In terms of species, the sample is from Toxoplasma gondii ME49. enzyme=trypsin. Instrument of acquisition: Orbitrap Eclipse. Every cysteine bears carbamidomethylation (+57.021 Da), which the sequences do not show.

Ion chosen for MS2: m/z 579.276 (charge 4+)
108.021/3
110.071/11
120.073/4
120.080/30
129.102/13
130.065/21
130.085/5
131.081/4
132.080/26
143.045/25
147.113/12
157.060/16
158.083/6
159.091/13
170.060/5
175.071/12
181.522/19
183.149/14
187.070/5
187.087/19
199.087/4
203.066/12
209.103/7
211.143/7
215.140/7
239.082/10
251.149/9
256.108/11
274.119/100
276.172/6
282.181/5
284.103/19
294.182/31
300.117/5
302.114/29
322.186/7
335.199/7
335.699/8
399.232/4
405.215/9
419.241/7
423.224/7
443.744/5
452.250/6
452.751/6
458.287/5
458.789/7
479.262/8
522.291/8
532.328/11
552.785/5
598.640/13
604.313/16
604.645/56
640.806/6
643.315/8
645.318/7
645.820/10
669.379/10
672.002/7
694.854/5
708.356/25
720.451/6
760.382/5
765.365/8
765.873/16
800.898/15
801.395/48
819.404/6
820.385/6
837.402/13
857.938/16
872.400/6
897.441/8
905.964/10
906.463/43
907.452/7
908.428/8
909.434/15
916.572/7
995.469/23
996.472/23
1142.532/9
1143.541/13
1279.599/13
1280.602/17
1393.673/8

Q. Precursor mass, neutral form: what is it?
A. Applying (m/z − 1.00728) × 4 yields 2313.075 Da.

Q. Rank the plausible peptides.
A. {"DWSDPLAHIHFSAEGEVEFK": 0.99}

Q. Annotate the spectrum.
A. 147.113 y1 | 294.182 y2 | 423.224 y3 | 522.291 y4 | 708.356 y6 | 837.402 y7 | 908.428 y8 | 995.469 y9 | 1142.532 y10 | 1279.599 y11 | 765.365 y13^2 | 800.898 y14^2 | 905.964 y16^2 | 604.313 y16^3 | 302.114 b2 | 129.102 y1-H2O | 130.085 y1-NH3 | 276.172 y2-H2O | 405.215 y3-H2O | 819.404 y7-H2O | 820.385 y7-NH3 | 897.441 y16-NH3^2 | 284.103 b2-H2O | 274.119 a2 | 282.181 internal PLA | 300.117 internal SDP | 322.186 internal LAH | 419.241 internal PLAH | 532.328 internal PLAHI | 110.071 immonium H | 120.080 immonium F | 159.091 immonium W | 996.472 y9 13C | 1280.602 y11 13C

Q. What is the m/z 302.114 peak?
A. m/z 302.114 is b2: the first 2 residues (DW), charge 1+.

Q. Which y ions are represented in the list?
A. y1, y2, y3, y4, y6, y7, y8, y9, y10, y11, y13, y14 and y16.

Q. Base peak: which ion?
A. m/z 274.119 is labelled a2, which refers to the first 2 residues (DW), charge 1+, minus CO.